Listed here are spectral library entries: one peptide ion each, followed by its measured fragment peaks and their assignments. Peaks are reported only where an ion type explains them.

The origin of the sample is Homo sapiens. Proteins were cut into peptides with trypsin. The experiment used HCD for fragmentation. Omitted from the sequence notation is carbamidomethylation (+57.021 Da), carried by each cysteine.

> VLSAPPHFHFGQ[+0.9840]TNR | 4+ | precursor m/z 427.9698
moz:183.113 int:0.10 ion:int. LS-H2O
moz:185.165 int:0.45 ion:a2+
moz:195.113 int:0.04 ion:int. PP
moz:201.123 int:0.08 ion:int. LS
moz:213.159 int:0.11 ion:b2+
moz:235.119 int:0.25 ion:int. PH
moz:257.138 int:0.08 ion:int. HF-CO
moz:285.134 int:0.15 ion:int. HF
moz:332.172 int:0.03 ion:int. PPH
moz:362.174 int:0.05 ion:y6++
moz:382.183 int:0.14 ion:y9+++
moz:390.209 int:0.10 ion:y3+
moz:414.532 int:0.14 ion:y10+++
moz:430.702 int:0.08 ion:y7++
moz:446.883 int:0.58 ion:y11+++
moz:479.242 int:0.08 ion:int. PPHF
moz:504.234 int:0.06 ion:y8++
moz:504.739 int:0.07 ion:y8++ isotope
moz:519.248 int:0.11 ion:y4+
moz:572.768 int:0.44 ion:y9++
moz:576.273 int:0.42 ion:y5+
moz:612.288 int:0.07 ion:y10-H2O++
moz:616.300 int:0.15 ion:int. PPHFH
moz:621.294 int:0.71 ion:y10++
moz:660.813 int:0.05 ion:y11-H2O++
moz:661.319 int:0.06 ion:y11-H2O++ isotope
moz:669.820 int:1.00 ion:y11++
moz:705.338 int:0.11 ion:y12++
moz:723.340 int:0.34 ion:y6+
moz:748.852 int:0.09 ion:y13++
moz:860.400 int:0.39 ion:y7+
moz:1007.467 int:0.33 ion:y8+
moz:1144.528 int:0.10 ion:y9+
moz:1241.586 int:0.13 ion:y10+
P(correct): 95%

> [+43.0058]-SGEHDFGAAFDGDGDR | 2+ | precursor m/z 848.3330
moz:253.092 int:0.20 ion:int. HD
moz:347.166 int:0.72 ion:y3+
moz:426.172 int:0.08 ion:a4+
moz:454.165 int:0.23 ion:b4+
moz:519.214 int:0.75 ion:y5+
moz:569.193 int:0.44 ion:b5+
moz:634.241 int:0.19 ion:y6+
moz:681.278 int:0.07 ion:y13-H2O++
moz:690.282 int:0.81 ion:y13++
moz:716.257 int:0.20 ion:b6+
moz:773.284 int:0.12 ion:b7+
moz:781.308 int:0.33 ion:y7+
moz:783.312 int:0.22 ion:y15++
moz:839.819 int:1.00 ion:parent-NH3++
moz:844.320 int:0.16 ion:b8+
moz:852.344 int:0.50 ion:y8+
moz:915.353 int:0.11 ion:b9+
moz:923.380 int:0.26 ion:y9+
moz:980.403 int:1.00 ion:y10+
moz:1127.471 int:0.88 ion:y11+
moz:1177.450 int:0.11 ion:b11+
moz:1242.499 int:0.79 ion:y12+
moz:1349.502 int:0.08 ion:b13+
moz:1379.559 int:0.13 ion:y13+
P(correct): 99%